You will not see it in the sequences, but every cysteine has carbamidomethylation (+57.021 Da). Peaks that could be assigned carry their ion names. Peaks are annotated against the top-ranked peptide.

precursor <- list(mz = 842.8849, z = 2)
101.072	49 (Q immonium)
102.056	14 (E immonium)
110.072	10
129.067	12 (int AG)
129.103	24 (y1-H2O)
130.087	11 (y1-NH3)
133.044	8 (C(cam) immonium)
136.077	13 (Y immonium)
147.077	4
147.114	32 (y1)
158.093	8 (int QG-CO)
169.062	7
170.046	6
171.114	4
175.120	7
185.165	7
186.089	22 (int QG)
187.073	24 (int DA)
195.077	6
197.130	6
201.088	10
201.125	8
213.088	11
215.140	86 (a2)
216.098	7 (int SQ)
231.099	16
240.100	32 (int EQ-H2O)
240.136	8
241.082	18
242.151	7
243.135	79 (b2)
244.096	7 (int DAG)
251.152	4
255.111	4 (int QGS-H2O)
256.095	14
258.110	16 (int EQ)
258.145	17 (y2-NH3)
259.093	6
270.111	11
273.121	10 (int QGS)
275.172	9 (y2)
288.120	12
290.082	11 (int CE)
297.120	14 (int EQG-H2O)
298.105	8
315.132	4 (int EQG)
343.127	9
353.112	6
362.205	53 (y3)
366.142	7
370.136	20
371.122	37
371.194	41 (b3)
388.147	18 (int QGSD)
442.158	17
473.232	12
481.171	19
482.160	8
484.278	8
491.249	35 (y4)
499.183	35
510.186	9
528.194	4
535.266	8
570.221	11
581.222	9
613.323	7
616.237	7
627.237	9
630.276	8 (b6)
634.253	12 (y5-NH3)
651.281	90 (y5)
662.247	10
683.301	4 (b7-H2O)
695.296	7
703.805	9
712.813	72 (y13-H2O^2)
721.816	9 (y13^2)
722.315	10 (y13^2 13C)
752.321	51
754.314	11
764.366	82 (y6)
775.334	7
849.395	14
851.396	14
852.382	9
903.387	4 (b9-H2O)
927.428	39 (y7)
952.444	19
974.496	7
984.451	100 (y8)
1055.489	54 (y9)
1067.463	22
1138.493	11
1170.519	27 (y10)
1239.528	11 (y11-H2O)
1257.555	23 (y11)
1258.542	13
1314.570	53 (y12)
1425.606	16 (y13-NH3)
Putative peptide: IEQGSDAGYLCESQK (prob. 99%)
Modified residues: only the fixed ones | Chemical formula: C69H109N19O28S | Theoretical neutral mass: 1683.7410 Da | Matched intensity: 67% | Bond coverage: 13 of 14 | Taxon: Homo sapiens | Stretches of unproven order: I1-E2

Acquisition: Organism(s): Homo sapiens. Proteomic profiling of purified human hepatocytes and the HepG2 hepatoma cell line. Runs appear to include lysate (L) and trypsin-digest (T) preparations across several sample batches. The sample: method: Q Exactive, LC-MS/MS. How were the ions fragmented? By HCD.